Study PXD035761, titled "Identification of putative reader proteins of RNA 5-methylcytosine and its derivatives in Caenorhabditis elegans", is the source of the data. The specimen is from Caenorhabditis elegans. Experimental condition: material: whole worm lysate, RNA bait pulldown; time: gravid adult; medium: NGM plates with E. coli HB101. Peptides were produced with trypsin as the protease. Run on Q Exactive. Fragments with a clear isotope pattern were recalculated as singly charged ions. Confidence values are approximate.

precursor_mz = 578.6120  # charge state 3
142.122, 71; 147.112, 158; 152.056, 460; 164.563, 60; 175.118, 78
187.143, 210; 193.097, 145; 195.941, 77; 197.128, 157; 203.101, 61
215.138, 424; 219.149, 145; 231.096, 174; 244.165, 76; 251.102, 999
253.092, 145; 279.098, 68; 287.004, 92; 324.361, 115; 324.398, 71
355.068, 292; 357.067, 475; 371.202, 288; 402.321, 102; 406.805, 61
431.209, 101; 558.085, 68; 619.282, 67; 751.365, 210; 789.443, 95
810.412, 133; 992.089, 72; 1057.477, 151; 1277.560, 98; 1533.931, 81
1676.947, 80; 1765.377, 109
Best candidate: ITEIGYSC[+57.0215]YYIHSK, 90%
Calculated mass: 1732.8131 Da | Error: +0.6 ppm | Stretches of unproven order: I1-T2, E3-I4, G5-Y6, S7-C8, Y9-I11, H12-S13
Assigned peaks: 147.112 -> y1; 187.143 -> a2; 197.128 -> b2-H2O; 215.138 -> b2; 371.202 -> y3; 810.412 -> y6; 1057.477 -> y8; 1277.560 -> y10